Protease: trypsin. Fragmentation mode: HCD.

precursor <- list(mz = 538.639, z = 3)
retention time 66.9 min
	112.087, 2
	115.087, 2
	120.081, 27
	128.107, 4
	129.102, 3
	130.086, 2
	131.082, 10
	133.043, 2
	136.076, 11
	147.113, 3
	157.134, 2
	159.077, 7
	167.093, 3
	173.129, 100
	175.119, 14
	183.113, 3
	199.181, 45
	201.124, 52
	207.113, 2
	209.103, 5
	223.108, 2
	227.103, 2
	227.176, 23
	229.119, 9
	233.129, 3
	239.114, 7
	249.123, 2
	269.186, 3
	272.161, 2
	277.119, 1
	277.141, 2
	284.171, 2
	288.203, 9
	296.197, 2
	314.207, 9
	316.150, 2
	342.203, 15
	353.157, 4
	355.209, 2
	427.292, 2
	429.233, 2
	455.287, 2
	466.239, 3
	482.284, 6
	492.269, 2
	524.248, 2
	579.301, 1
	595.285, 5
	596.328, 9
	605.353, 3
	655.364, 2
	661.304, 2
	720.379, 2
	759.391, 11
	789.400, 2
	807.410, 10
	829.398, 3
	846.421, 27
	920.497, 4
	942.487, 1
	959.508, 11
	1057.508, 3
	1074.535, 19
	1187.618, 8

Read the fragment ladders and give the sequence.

Since the precursor at m/z 538.639 has charge 3+, its neutral mass is 1612.895 Da.

y series | from C-terminus | start H2O + H+ (19.018):
y1 175.119: +156.101 = R
y2 288.203: +113.084 = L/I
y3 482.284: +194.081 = H(+57.02)
y4 596.328: +114.044 = N
y5 759.391: +163.063 = Y
y6 846.421: +87.030 = S
y7 959.508: +113.087 = L/I
y8 1074.535: +115.027 = D
y9 1187.618: +113.083 = L/I
End of the y ladder to MH+: 426.28 = a stretch of undetermined residues

Series: b; read from: N-terminus; start: a proton (1.007):
b2 201.124: +200.117 = a mass that would fit L/I + S, or T + V
b3 314.207: +113.083 = L/I
b4 427.292: +113.085 = L/I

Partial sequence: [gap 200.117]LLLDLSYNH(cam)LR. Mass does not tell L from I, so L stands for either.

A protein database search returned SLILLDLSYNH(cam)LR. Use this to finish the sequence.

200.117: SL, 200.116 by calculation
The whole peptide comes to 1612.894 Da, against 1612.895 measured.

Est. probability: 0.90
Interpreted peaks:
112.087  immonium R-NH3
136.076  immonium Y
173.129  a2
175.119  y1
183.113  b2-H2O
199.181  internal LI-CO
201.124  b2
227.176  internal LI
229.119  internal LD
288.203  y2
296.197  b3-H2O
314.207  b3
316.150  internal DLS
342.203  internal LLD
427.292  b4
429.233  internal LDLS
455.287  internal ILLD
482.284  y3
579.301  y4-NH3
596.328  y4
759.391  y5
829.398  y6-NH3
846.421  y6
942.487  y7-NH3
959.508  y7
1057.508  y8-NH3
1074.535  y8
1187.618  y9